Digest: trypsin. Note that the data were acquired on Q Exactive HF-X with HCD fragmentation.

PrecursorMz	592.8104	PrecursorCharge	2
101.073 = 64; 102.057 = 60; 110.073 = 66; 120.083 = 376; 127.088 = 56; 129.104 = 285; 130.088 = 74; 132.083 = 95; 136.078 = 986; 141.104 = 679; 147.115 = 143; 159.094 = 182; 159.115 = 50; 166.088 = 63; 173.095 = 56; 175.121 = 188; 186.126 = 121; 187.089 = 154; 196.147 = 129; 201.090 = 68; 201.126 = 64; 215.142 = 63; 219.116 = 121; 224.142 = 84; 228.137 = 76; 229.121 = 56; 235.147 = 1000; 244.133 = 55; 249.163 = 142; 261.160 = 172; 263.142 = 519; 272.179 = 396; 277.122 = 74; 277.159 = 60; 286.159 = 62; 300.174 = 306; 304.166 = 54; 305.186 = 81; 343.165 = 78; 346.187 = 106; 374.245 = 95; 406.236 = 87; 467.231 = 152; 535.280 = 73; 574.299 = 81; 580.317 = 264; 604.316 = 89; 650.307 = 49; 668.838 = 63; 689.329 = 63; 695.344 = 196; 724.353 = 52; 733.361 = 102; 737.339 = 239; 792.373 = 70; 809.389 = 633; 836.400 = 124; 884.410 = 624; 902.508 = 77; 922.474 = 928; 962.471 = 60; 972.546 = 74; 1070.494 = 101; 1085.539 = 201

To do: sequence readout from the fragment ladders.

Precursor: m/z 592.8104; charge: 2+; neutral mass: 1183.606 Da.

y ions read from the C-terminal end; the starting point is water plus a proton (19.018):
y1 175.121: +156.103 = R
y2 304.166: +129.045 = E
y3 467.231: +163.065 = Y
y4 580.317: +113.086 = L/I
y5 695.344: +115.027 = D
y6 809.389: +114.045 = N
y7 922.474: +113.085 = L/I
y8 1085.539: +163.065 = Y
Last y ion to whole peptide (MH+): 99.07 = V

The match is the peptide VYLNDLYER. Its calculated mass is 1183.587 Da. The ladders do not distinguish L from I.

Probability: 99%
Matched peaks: imm(E) = 102.057, imm(Y) = 136.078, y1 = 175.121, internal DL-CO = 201.126, internal LN = 228.137, internal DL = 229.121, a2 = 235.147, internal YL-CO = 249.163, b2 = 263.142, internal YL = 277.159, y2 = 304.166, internal LND = 343.165, y3 = 467.231, y4 = 580.317, y5 = 695.344, y6 = 809.389, y7 = 922.474, y8 = 1085.539
Likely interfering peptide: EAIEEAATKFDIDGNR (3+), giving b2 = 201.090, y3 = 346.187, y5 = 574.299, y6 = 689.329, y7 = 836.400